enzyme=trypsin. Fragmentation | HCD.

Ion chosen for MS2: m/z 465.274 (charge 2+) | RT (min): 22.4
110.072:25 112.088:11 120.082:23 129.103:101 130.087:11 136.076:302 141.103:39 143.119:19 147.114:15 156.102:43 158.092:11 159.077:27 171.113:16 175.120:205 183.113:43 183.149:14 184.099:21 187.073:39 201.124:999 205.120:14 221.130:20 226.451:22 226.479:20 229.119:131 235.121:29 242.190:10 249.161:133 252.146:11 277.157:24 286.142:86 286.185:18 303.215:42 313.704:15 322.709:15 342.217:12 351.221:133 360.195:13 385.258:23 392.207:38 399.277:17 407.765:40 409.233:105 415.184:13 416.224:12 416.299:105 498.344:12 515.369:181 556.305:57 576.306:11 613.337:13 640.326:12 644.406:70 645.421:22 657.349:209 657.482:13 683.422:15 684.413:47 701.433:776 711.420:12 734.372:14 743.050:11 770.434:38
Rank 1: DIGEVIKR (near certain, 99%)
Modifications: none
Molecular formula: C40H72N12O13
Explained intensity: 67%
Cleavages seen: 7 of 7
Peaks accounted for: immonium R-NH3 112.088, IG-CO internal 143.119, y(1)-NH3 158.092, GE-CO internal 159.077, IG internal 171.113, y(1) 175.120, GE internal 187.073, a(2) 201.124, b(2) 229.119, IK internal 242.190, b(3) 286.142, y(2)-NH3 286.185, y(2) 303.215, y(5)-H2O++ 313.704, y(5)++ 322.709, y(6)-H2O++ 342.217, y(6)++ 351.221, y(3)-NH3 399.277, y(7)++ 407.765, b(4) 415.184, y(3) 416.299, y(4)-NH3 498.344, y(4) 515.369, y(5) 644.406, y(6)-H2O 683.422, y(6)-NH3 684.413, y(6) 701.433